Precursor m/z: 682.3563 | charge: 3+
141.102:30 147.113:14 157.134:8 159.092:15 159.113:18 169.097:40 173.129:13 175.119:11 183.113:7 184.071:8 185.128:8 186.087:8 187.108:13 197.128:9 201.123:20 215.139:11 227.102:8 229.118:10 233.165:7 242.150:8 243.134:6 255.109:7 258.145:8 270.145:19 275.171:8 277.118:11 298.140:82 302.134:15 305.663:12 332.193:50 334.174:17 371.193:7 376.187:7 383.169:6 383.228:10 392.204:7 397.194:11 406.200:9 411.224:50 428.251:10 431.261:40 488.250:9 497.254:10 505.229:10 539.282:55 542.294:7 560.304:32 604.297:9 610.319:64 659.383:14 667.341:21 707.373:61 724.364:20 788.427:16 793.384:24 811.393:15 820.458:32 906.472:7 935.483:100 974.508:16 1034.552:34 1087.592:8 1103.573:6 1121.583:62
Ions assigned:
147.113	y1
275.171	y2
332.193	y3
431.261	y4
560.304	y5
707.373	y6
820.458	y7
935.483	y8
1034.552	y9
1121.583	y10
974.508	y19(2+)
169.097	b2
298.140	b3
411.224	b4
539.282	b5
610.319	b6
667.341	b7
724.364	b8
811.393	b9
258.145	y2-NH3
542.294	y5-H2O
1103.573	y10-H2O
793.384	b9-H2O
906.472	b10-H2O
141.102	a2
270.145	a3
383.228	a4
159.113	int(SV-CO)
173.129	int(SL-CO)
183.113	int(SL-H2O)
186.087	int(GQ)
187.108	int(SV)
201.123	int(SL)
215.139	int(EL-CO)
229.118	int(DL)
242.150	int(LQ)
243.134	int(EL)
277.118	int(FE)
302.134	int(SVD)
371.193	int(ELQ)
376.187	int(DLF)
505.229	int(DLFE)
Top candidate: [+26.0157]-AAELQAGGSLSVDLFEVGQK
Confidence: 90%
Calculated mass: 2044.0477 Da; Bonds covered: 19 of 19

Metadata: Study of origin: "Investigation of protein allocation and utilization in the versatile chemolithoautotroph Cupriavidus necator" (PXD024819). The analysed material came from Cupriavidus necator H16. Digestion: trypsin. Run on Q Exactive HF, fragmented with HCD.